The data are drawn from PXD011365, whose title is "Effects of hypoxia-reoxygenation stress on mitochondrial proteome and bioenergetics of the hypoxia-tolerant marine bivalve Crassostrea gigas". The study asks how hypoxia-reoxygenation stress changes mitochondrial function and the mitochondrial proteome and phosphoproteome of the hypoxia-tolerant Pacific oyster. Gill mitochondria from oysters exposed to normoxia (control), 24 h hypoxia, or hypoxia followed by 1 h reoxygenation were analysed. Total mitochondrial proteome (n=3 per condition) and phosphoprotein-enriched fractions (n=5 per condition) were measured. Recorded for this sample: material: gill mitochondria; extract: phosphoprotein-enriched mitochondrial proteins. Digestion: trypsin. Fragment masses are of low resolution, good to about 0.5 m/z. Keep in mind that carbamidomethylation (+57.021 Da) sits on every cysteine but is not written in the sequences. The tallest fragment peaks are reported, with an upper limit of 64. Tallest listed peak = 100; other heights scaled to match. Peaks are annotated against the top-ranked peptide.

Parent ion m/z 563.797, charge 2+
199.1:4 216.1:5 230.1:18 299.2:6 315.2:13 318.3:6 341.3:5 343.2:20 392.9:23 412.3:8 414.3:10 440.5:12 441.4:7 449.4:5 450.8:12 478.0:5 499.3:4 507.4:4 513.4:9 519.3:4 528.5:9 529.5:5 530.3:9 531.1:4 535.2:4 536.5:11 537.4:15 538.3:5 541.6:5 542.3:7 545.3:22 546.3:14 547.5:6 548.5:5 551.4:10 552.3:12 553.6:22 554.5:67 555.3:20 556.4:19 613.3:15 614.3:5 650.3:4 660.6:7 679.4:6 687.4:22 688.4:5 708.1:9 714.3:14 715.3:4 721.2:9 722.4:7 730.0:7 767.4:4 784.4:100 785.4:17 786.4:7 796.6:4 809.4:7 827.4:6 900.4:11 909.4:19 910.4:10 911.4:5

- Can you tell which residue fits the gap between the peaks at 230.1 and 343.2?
  Here the gap is 113.1, a match for leucine or isoleucine (L/I) with its residue mass of 113.1.

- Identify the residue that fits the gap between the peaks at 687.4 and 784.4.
  A difference of 97.0 is observed; it matches proline (P), residue mass 97.1.

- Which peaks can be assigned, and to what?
  784.4 [y7]; 554.5 [parent-H2O^2+]; 392.9 [y7^2+]; 687.4 [y6]; 343.2 [b4]; 230.1 [b3]; 785.4 [y7 13C]; 315.2 [a4]; 414.3 [y4-NH3]; 551.4 [b6-NH3]; 412.3 [a5]; 809.4 [b8]; 542.3 [y5-NH3]; 318.3 [y3]; 679.4 [b7-NH3]; 688.4 [y6 13C]; 449.4 [y8^2+]; 767.4 [y7-NH3]

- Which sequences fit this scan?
  DGGLPQQLGNK
Probability correct: 0.99
Could also be: none found

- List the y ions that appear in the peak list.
  y3, y6, y7 and y8.